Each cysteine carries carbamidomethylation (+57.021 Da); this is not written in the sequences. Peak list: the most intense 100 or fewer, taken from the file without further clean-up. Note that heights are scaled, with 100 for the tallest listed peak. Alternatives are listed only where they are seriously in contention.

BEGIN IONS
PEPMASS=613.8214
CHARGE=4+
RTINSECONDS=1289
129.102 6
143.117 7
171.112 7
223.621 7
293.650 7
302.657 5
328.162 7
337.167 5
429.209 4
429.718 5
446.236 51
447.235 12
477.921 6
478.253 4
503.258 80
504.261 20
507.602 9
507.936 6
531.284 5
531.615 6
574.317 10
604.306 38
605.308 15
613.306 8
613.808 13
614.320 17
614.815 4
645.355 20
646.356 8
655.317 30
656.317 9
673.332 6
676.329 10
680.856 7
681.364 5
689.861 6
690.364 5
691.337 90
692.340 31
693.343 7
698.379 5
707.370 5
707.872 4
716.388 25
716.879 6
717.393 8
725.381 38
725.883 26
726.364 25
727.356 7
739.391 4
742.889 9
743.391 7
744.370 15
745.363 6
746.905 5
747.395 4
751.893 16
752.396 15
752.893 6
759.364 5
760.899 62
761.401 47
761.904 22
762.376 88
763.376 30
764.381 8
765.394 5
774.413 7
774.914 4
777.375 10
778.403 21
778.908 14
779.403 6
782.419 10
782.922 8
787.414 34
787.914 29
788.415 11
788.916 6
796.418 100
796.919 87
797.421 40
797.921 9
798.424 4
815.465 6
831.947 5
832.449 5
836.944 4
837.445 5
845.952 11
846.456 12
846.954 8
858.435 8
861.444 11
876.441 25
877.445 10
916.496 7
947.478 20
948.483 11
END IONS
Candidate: SGSKSTQTVAKTTTAAAVASTGPSSR
Confidence in the match: 0.99
Mods: none
Chemical formula: C99H174N32O40
Precursor error: -0.0 ppm
Share of listed intensity explained: 78%
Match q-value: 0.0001
Measured neutral mass: 2451.256 Da
Peak labels: 143.117: internal-VA-CO | 171.112: internal-VA | 223.621: y4²⁺ | 293.650: y6-H2O²⁺ | 302.657: y6²⁺ | 337.167: y7-H2O²⁺ | 429.209: b5-H2O | 429.718: b9-H2O²⁺ | 446.236: y4 | 447.235: y4 iso1 | 503.258: y5 | 504.261: y5 iso1 | 507.602: b16³⁺ | 507.936: b16³⁺ iso1 | 531.284: b17³⁺ | 531.615: b17³⁺ iso1 | 604.306: y6 | 605.308: y6 iso1 | 673.332: y7-H2O | 676.329: b7 | 680.856: b14-H2O²⁺ | 681.364: b14-H2O²⁺ iso1 | 689.861: b14²⁺ | 690.364: b14²⁺ iso1 | 691.337: y7 | 692.340: y7 iso1 | 693.343: y7 iso2 | 725.381: b15²⁺ | 725.883: b15²⁺ iso1 | 744.370: y8-H2O | 751.893: b16-H2O²⁺ | 752.396: b16-H2O²⁺ iso1 | 752.893: b16-H2O²⁺ iso2 | 759.364: b8-H2O | 760.899: b16²⁺ | 761.401: b16²⁺ iso1 | 761.904: b16²⁺ iso2 | 762.376: y8 | 763.376: y8 iso1 | 764.381: y8 iso2 | 777.375: b8 | 787.414: b17-H2O²⁺ | 787.914: b17-H2O²⁺ iso1 | 788.415: b17-H2O²⁺ iso2 | 788.916: b17-H2O²⁺ iso3 | 796.418: b17²⁺ | 796.919: b17²⁺ iso1 | 797.421: b17²⁺ iso2 | 797.921: b17²⁺ iso3 | 836.944: b18-H2O²⁺ | 837.445: b18-NH3²⁺ | 845.952: b18²⁺ | 846.456: b18²⁺ iso1 | 846.954: b18²⁺ iso2 | 858.435: b9-H2O | 861.444: y9 | 876.441: b9 | 877.445: b9 iso1 | 947.478: b10 | 948.483: b10 iso1

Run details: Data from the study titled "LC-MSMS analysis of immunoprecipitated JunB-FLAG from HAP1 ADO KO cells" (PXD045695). In terms of species, the sample is from Homo sapiens. Flag-Trap immunoprecipitation of JUNB-FLAG, on-bead reduction (DTT), alkylation (chloroacetamide), overnight Arg-C digestion, C18 desalting; nanoLC (Ultimate 3000, EASY-spray) coupled to Orbitrap Eclipse, label-free DDA. Sample conditions: strain: HAP1; material: cells; genotype: ADO knockout, transfected with JUNB-FLAG plasmid; health: chronic myelogenous leukemia derived cell line; treatment: non-targeting control siRNA; dose: 25 nM siRNA; medium: IMDM; extract: JUNB-FLAG immunoprecipitation (Flag-Trap), Arg-C digest. MS/MS on Orbitrap Eclipse, fragmentation by HCD.